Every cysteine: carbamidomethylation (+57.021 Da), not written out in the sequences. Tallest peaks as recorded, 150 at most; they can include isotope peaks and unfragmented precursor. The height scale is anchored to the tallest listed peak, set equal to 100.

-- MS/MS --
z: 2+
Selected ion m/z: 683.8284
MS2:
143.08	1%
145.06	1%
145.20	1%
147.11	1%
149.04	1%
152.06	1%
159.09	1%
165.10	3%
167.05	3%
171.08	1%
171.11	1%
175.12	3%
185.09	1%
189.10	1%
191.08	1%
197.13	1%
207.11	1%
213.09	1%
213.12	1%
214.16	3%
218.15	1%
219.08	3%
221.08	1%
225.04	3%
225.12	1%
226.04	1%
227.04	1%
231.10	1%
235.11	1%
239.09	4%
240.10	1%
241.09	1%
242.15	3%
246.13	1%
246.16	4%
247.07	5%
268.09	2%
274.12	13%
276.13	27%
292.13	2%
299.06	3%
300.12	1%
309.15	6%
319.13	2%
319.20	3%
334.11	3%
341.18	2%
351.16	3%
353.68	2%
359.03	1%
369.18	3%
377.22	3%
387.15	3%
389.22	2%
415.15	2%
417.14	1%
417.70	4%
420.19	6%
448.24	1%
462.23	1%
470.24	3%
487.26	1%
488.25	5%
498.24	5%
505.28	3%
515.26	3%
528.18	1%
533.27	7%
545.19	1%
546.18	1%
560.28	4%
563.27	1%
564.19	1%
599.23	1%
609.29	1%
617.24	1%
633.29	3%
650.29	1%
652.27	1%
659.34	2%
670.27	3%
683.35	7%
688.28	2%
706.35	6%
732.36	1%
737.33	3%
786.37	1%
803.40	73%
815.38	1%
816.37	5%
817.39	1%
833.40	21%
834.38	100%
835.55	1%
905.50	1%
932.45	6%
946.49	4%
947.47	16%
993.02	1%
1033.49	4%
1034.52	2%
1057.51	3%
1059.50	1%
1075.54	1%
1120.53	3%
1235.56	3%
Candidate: GSFQLPSSN[+0.9840]ETAK [95%]
Mods: deamidation on N9
Molecular formula: C58H91N15O23
Precursor error: +0.7 ppm
Explained intensity: 39%
Protein: Putative H/ACA ribonucleoprotein complex subunit 4 (dkc-1, O17919)
Location: 22-34
Organism: Caenorhabditis elegans
Annotation: [(145.06, "b2"), (147.11, "y1"), (218.15, "y2"), (274.12, "b3-H2O"), (292.13, "b3"), (319.20, "y3"), (387.15, "internal PSSN[+0.9840]"), (389.22, "internal FQL"), (417.70, "y8++"), (420.19, "b4"), (448.24, "y4"), (505.28, "a5"), (515.26, "b5-H2O"), (533.27, "b5"), (563.27, "y5"), (617.24, "internal PSSN[+0.9840]ET"), (650.29, "y6"), (737.33, "y7"), (786.37, "b8-H2O"), (816.37, "y8-H2O"), (834.38, "y8"), (947.47, "y9"), (1057.51, "y10-H2O"), (1075.54, "y10")]

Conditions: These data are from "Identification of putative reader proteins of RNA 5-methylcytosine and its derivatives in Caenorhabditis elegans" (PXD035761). Source species: Caenorhabditis elegans. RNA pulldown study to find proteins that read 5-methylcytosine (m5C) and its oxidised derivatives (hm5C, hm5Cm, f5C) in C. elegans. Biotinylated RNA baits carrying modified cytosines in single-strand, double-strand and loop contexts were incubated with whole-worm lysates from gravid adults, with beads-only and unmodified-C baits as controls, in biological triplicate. Sample conditions: material: whole worm lysate, RNA bait pulldown; time: gravid adult; medium: NGM plates with E. coli HB101. Cleavage enzyme: trypsin. Recorded on Q Exactive. These are deconvoluted peaks, so an ion of higher charge, the precursor included, can appear at its 1+ m/z.